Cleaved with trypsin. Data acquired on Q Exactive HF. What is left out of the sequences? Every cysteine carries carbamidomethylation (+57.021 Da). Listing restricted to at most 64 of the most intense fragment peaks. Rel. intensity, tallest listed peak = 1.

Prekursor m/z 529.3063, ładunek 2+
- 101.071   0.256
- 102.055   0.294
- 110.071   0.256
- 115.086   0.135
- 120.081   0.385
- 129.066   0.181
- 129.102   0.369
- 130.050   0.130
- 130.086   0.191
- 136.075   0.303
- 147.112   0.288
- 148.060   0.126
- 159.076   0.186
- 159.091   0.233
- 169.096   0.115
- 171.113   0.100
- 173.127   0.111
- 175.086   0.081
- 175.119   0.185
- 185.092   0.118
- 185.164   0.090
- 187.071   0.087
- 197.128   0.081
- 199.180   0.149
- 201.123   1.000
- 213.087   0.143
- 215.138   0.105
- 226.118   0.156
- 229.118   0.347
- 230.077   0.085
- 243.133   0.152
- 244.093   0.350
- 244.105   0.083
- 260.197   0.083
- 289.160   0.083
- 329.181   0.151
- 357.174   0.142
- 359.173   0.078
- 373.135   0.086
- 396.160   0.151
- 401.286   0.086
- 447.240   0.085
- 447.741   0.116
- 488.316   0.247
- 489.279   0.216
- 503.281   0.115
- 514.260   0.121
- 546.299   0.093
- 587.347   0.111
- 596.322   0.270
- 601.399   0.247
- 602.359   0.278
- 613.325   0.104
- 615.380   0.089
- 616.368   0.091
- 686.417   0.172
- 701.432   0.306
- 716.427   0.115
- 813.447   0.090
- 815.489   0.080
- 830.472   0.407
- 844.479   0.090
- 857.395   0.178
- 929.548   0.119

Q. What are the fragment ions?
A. y1 = 147.112, y4 = 489.279, y5 = 602.359, y6 = 701.432, y8 = 929.548, b2 = 129.066, b3 = 244.093, b4 = 357.174, y1-18 = 129.102, y1-17 = 130.086, a2 = 101.071, a4 = 329.181, W immonium = 159.091

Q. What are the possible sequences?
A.
#1 GADIVIGWVK (99%)